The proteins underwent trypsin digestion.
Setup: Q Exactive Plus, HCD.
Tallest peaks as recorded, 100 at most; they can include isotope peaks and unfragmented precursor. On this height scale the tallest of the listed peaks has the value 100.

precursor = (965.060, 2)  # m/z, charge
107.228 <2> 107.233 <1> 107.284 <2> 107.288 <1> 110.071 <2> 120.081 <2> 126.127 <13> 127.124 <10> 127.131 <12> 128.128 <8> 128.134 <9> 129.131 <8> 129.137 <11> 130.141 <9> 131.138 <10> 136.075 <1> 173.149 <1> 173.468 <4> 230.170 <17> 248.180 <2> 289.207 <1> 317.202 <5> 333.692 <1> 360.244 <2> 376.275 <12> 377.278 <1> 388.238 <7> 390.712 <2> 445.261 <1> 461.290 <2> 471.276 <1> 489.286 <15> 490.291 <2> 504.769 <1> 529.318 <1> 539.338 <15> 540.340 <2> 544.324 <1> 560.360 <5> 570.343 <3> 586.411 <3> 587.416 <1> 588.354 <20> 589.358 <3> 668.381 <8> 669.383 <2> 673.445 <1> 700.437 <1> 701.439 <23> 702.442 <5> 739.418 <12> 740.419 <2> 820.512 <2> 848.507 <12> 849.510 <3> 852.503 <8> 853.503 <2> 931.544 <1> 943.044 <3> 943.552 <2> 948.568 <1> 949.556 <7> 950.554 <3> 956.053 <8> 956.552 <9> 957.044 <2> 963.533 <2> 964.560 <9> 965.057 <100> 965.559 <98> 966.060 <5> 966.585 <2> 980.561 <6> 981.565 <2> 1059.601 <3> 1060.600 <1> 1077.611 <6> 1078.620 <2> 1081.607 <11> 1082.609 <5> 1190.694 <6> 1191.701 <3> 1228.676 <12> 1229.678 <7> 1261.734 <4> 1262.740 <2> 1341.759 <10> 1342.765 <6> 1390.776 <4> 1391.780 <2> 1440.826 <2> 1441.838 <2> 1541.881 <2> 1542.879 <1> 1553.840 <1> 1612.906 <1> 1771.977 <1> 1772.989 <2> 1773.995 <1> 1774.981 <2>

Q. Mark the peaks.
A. 376.275 is y1 +K[TMT6plex], 539.338 is y2 +Y, 668.381 is y3 +E, 739.418 is y4 +A, 852.503 is y5 +L, 980.561 is y6 +Q, 1081.607 is y7 +T, 1228.676 is y8 +F, 1341.759 is y9 +L, 1440.826 is y10 +V, 1541.881 is y11 +T, 1612.906 is y12 +A, 317.202 is b1 +[TMT6plex]-S, 388.238 is b2 +A, 489.286 is b3 +T, 588.354 is b4 +V, 701.439 is b5 +L, 848.507 is b6 +F, 949.556 is b7 +T, 1077.611 is b8 +Q, 1190.694 is b9 +L, 1261.734 is b10 +A, 1390.776 is b11 +E, 1553.840 is b12 +Y, 471.276 is b3-H2O, 570.343 is b4-H2O, 931.544 is b7-H2O, 1059.601 is b8-H2O, 289.207 is a1, 360.244 is a2, 461.290 is a3, 560.360 is a4, 673.445 is a5, 820.512 is a6, 956.053 is prec-H2O++, 965.057 is prec++, 120.081 is immonium F, 136.075 is immonium Y, 230.170 is intact tag, 126.127 is reporter ion, 127.124 is reporter ion, 127.131 is reporter ion, 128.128 is reporter ion, 128.134 is reporter ion, 129.131 is reporter ion, 129.137 is reporter ion, 130.141 is reporter ion, 131.138 is reporter ion, 377.278 is y1 iso1, 490.291 is b3 iso1, 540.340 is y2 iso1, 589.358 is b4 iso1, 669.383 is y3 iso1, 702.442 is b5 iso1, 740.419 is y4 iso1, 849.510 is b6 iso1, 853.503 is y5 iso1, 950.554 is b7 iso1, 956.552 is prec-H2O++ iso1, 965.559 is prec++ iso1, 966.060 is prec++ iso2, 981.565 is y6 iso1, 1060.600 is b8-H2O iso1, 1078.620 is b8 iso1, 1082.609 is y7 iso1, 1191.701 is b9 iso1, 1229.678 is y8 iso1, 1262.740 is b10 iso1, 1342.765 is y9 iso1, 1391.780 is b11 iso1, 1441.838 is y10 iso1, 1542.879 is y11 iso1

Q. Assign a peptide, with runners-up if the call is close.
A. [TMT6plex]-SATVLFTQLAEYK[TMT6plex]
P(correct): 0.99
Competing matches: -

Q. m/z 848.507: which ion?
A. It is b6 at m/z 848.507: the first 6 residues (SATVLF), charge 1+.

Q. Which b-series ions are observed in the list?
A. b1, b2, b3, b4, b5, b6, b7, b8, b9, b10, b11 and b12.

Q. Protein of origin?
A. Uncharacterized protein (CTHT_0054120, G0SBM6, Chaetomium thermophilum), residues 220 to 232.